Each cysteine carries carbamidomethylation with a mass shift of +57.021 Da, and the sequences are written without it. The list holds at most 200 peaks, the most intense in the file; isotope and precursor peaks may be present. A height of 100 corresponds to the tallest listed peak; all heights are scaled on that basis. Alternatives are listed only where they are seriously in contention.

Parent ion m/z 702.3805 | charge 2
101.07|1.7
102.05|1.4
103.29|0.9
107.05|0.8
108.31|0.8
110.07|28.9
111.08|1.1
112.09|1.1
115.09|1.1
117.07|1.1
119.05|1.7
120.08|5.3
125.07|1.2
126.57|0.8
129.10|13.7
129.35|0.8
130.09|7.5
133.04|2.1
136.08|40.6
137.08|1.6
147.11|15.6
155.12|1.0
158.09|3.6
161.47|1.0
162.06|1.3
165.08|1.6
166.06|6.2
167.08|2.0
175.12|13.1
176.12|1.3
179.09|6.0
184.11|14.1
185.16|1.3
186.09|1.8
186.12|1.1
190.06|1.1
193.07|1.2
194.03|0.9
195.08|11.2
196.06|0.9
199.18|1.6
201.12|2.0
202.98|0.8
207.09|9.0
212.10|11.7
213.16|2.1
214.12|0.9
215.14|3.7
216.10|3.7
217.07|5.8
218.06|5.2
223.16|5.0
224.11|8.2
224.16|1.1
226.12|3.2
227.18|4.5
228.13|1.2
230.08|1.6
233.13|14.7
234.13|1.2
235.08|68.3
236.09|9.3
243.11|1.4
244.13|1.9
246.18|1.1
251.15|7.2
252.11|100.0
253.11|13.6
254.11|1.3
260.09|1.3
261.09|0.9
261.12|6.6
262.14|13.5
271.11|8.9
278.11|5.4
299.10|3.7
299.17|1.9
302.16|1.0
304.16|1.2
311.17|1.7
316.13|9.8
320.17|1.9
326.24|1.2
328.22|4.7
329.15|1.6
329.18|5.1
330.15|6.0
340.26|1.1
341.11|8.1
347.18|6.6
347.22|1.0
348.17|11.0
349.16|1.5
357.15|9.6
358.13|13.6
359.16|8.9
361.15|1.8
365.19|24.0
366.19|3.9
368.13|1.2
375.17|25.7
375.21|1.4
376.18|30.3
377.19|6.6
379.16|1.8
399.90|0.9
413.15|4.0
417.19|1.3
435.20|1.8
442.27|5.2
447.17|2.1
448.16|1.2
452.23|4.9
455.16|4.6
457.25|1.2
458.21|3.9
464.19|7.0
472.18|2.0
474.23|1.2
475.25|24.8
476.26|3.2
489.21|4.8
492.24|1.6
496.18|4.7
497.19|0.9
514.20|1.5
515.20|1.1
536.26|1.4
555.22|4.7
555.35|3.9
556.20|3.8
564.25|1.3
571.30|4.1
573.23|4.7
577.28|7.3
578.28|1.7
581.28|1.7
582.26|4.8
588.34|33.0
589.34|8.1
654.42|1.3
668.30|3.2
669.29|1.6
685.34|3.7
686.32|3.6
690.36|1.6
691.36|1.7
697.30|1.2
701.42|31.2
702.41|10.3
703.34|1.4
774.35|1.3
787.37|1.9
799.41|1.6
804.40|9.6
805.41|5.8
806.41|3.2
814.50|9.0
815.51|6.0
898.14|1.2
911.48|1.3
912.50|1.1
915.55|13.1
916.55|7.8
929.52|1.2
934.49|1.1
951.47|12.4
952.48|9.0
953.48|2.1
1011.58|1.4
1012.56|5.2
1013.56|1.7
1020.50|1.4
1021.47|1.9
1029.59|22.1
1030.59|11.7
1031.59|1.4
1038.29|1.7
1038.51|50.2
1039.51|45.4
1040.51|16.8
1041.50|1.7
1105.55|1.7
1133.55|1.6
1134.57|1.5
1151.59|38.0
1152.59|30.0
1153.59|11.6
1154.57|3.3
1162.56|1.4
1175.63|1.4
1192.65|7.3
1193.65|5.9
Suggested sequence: NPYNTLILVNDK
Estimated probability: 99%
Modifications: none; Formula: C63H102N16O20; Mass error: +0.6 ppm; Share of listed intensity explained: 33%; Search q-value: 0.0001; Taxon: Helicobacter pylori
Ions assigned:
y1 147.11
y2 262.14
y3 376.18
y4 475.25
y5 588.34
y7 814.50
y8 915.55
y9 1029.59
y10 1192.65
b2 212.10
b3 375.17
b4 489.21
b8 929.52
y1-H2O 129.10
y1-NH3 130.09
y2-H2O 244.13
y3-NH3 359.16
y9-H2O 1011.58
y9-NH3 1012.56
y10-NH3 1175.63
b2-NH3 195.08
b3-H2O 357.15
b3-NH3 358.13
b4-NH3 472.18
b5-NH3 573.23
b6-H2O 685.34
b6-NH3 686.32
a2 184.11
internal NTL-H2O 311.17
internal ILV 326.24
internal TLI 328.22
internal VND 329.15
internal NTL 329.18
internal YNT-H2O 361.15
internal YNT 379.16
internal NTLI 442.27
internal YNTL 492.24
Imm-Y 136.08
Imm-Y isotope 137.08
y3 isotope 377.19
y4 isotope 476.26
y5 isotope 589.34
y7 isotope 815.51
y8 isotope 916.55
y9-NH3 isotope 1013.56
y9 isotope 1030.59
y9 2nd isotope 1031.59
y10 isotope 1193.65

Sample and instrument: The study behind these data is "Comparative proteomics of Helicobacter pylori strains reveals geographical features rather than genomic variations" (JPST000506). Protease: trypsin.